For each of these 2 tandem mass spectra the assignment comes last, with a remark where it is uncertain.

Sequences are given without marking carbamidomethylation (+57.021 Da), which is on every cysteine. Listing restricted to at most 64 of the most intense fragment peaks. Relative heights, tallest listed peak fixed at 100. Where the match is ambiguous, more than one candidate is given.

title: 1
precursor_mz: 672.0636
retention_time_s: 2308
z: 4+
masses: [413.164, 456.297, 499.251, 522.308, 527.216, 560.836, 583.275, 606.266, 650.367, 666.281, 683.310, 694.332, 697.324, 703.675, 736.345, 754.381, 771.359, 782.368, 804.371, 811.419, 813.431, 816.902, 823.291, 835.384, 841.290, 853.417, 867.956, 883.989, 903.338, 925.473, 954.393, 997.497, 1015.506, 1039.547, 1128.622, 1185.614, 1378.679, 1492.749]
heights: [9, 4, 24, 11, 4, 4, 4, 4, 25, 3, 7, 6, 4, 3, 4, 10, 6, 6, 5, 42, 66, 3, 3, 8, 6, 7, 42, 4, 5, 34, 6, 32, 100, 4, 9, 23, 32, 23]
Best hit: GVNPDEAVAYGAAVQGGILSGEGGDETK with an aluminium ion in place of three protons (+23.958 Da); the site is not settled
Chance of being right: 0.40
Other possibilities: something unlisted [0.60]
Measured neutral mass: 2684.225 Da
Peak identities: 754.381 [a8], 835.384 [y18^2], 853.417 [b9], 683.310 [b7], 782.368 [b8], 771.359 [y16^2], 903.338 [y9], 606.266 [y6], 666.281 [b7-17]

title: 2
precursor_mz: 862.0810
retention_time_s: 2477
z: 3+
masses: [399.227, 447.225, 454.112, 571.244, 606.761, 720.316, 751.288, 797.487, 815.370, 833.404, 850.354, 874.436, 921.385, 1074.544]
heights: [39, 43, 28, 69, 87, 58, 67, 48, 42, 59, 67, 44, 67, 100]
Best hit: SINPDEAVAYGAAVQGAILSGEGNEK + an aluminium ion in place of three protons (+23.958 Da) (site open)
Chance of being right: 0.40
Other possibilities: something unlisted [0.60]
Measured neutral mass: 2583.221 Da
Peak identities: 1074.544 [y11], 921.385 [b9], 751.288 [b7], 850.354 [b8], 833.404 [y8], 720.316 [y7], 447.225 [y4]

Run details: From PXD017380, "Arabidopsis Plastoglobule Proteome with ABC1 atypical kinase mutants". Origin (species): Arabidopsis thaliana. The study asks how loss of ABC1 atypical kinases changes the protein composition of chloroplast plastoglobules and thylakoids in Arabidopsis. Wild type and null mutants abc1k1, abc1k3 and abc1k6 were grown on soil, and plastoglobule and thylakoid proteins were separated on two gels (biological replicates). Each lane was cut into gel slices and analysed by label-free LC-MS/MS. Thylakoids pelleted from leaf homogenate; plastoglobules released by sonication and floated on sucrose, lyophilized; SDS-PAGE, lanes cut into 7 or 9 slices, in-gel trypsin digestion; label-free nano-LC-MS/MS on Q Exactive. Sample conditions: strain: Col-0; time: 2.5 weeks growth; medium: soil, 16 hour photoperiod. Cleavage enzyme: trypsin. The data come from Q Exactive.